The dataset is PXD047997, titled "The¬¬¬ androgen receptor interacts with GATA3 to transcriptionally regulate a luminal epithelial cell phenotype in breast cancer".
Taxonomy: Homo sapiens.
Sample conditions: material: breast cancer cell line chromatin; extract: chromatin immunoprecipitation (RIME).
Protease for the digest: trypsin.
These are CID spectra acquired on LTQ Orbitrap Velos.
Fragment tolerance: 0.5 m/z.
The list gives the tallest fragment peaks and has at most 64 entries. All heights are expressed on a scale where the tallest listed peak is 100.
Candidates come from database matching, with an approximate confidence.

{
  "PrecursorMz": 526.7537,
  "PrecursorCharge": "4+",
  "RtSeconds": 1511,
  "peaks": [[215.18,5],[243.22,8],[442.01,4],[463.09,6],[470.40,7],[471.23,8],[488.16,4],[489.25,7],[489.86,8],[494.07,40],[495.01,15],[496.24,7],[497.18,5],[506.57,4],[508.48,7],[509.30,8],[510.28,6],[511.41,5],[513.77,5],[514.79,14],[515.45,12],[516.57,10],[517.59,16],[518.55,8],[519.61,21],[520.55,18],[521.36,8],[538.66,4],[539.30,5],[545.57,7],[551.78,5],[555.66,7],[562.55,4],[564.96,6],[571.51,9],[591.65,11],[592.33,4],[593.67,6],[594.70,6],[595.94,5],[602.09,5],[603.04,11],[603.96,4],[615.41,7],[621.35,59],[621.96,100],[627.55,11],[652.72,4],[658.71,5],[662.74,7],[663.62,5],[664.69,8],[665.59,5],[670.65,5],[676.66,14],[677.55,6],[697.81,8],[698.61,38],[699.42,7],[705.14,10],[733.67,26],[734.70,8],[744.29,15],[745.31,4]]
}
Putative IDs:
#1 LEGGGGPAGGFEDEGEDKKVR (confidence 90%)
Molecular formula: C88H138N26O34; Theoretical neutral mass: 2102.9869 Da; Error: -0.6 ppm; Intensity explained: 23%; Bond coverage: 8 of 20; Measured neutral mass: 2102.986 Da
Peak labels:
y10^2: 603.04
y11^2: 676.66
y12^2: 705.14
y13^2: 733.67
y20^3: 664.69
b2: 243.22
b6: 471.23
b12^2: 515.45
a2: 215.18
y19^3 or b8-H2O: 621.35